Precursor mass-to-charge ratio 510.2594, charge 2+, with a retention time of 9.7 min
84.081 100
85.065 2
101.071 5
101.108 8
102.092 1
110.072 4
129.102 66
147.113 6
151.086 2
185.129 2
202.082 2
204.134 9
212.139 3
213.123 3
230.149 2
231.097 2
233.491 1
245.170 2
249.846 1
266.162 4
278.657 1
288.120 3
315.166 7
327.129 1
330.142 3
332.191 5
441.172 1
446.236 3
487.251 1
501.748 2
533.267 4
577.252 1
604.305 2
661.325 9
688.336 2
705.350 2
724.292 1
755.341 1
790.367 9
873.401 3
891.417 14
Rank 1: KTEGASNQGK
Match probability: 99%
Elemental formula: C40H70N14O17; Monoisotopic mass: 1018.5043 Da; Precursor mass error: -0.1 ppm; Cleavages seen: 9 of 9; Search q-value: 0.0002; From protein: Ribosome-binding protein 1 (RRBP1, Q28298); Position in protein: 481-490; Protein's organism: Canis lupus; Measured neutral mass: 1018.504 Da
Assigned peaks:
- y1+, 147.11
- y2+, 204.13
- y3+, 332.19
- y4+, 446.24
- y5+, 533.27
- y6+, 604.31
- y7+, 661.33
- y8+, 790.37
- y9+, 891.42
- b2+, 230.15
- b5+, 487.25
- b9+, 873.40
- y1-H2O+, 129.10
- y3-NH3+, 315.17
- b2-H2O+, 212.14
- b2-NH3+, 213.12
- a1+, 101.11
- p-NH3++, 501.75
- internal TEG, 288.12
- internal SNQ, 330.14
- imm(K-NH3), 84.08
- imm(Q), 101.07

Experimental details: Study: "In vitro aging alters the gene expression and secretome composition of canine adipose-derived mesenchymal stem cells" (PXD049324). Sample origin: Canis lupus familiaris. For digestion, trypsin was used. The spectra were recorded on Q Exactive Plus.